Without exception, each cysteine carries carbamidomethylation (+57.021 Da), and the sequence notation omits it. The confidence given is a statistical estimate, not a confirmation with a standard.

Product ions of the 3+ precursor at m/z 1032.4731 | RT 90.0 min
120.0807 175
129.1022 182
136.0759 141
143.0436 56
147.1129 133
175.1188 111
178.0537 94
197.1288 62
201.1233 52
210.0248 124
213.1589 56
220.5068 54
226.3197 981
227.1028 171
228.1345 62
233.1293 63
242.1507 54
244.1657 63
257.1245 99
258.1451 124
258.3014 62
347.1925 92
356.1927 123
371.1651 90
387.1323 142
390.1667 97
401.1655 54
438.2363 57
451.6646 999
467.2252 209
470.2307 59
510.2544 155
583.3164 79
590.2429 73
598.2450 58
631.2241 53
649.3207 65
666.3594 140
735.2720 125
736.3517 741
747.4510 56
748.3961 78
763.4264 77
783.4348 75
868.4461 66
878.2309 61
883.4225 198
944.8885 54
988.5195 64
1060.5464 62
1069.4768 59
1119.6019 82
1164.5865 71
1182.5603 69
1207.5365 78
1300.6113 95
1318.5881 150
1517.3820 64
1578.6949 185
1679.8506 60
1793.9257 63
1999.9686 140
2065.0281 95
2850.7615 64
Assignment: QGANIVSLPECFNSPYGTNYFPEYAEK
Probability: 90%
Formula: C140H199N33O45S; Error: -1.4 ppm; Intensity explained: 40%; Backbone bonds with an ion: 11 of 26; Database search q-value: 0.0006; Protein match: Omega-amidase NIT2 (Nit2, Q497B0); Order taken from the database: Q1-A3, I5-V6, S7-L8, P9-S14, P15-Y16, G17-Y20, P22-E23, A25-E26
Peaks accounted for:
  736.3517 y6+
  467.2252 b5-NH3+
  883.4225 y7+
  1578.6949 y13+
  129.1022 y1-H2O+
  120.0807 immonium F
  510.2544 y4+
  1318.5881 y11+
  387.1323 int PEC
  136.0759 immonium Y
  147.1129 y1+
  735.2720 int PECFNS
  258.1451 y2-H2O+
  356.1927 int GANI
  257.1245 b3+
  390.1667 int PEY
  347.1925 y3+
  371.1651 b4+
  583.3164 b6+
  783.4348 b8+
  590.2429 int PEYAE

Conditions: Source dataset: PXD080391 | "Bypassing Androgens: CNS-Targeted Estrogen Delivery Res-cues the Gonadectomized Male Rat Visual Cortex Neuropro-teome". The specimen is from Rattus norvegicus. Recorded for this sample: strain: Brown Norway; material: visual cortex. enzyme=trypsin. What were the spectra measured on? Orbitrap Exploris 480.